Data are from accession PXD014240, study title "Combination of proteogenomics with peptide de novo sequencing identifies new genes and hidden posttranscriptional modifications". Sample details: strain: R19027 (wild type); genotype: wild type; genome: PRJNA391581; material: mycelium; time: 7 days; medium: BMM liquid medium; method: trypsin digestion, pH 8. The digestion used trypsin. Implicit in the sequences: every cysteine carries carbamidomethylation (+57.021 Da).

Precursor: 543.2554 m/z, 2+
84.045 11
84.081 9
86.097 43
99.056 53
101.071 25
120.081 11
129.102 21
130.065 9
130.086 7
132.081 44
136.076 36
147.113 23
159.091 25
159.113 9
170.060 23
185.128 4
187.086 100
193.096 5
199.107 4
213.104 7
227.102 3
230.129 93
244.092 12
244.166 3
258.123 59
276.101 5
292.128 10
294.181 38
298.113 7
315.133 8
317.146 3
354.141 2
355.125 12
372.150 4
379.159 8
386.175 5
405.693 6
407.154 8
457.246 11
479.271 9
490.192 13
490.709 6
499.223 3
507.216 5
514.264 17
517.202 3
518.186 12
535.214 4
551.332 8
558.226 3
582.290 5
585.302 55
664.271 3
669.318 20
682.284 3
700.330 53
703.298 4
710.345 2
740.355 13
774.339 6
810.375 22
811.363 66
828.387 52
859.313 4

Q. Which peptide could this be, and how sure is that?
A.
- AWQDAGYFK [99%]

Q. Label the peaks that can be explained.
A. 230.129 (a2), 811.363 (y7-17), 258.123 (b2), 585.302 (y5), 700.330 (y6), 828.387 (y7), 294.181 (y2), 136.076 (Y immonium), 159.091 (W immonium), 101.071 (Q immonium), 147.113 (y1), 810.375 (y7-18), 129.102 (y1-18), 514.264 (y4), 244.092 (internal QD), 84.045 (Q-17 immonium), 120.081 (F immonium), 457.246 (y3), 292.128 (internal AGY), 84.081 (K-17 immonium), 407.154 (internal DAGY), 130.086 (y1-17), 405.693 (y7-18^2), 372.150 (internal QDAG), 499.223 (y8-17^2)
Probably co-isolated: AGM(+15.99)IADAGALASSGYQK, 3+, precursor 542.93. Ions: 276.101 (b3), 582.290 (y5), 669.318 (y6), 740.355 (y7), 774.339 (b9)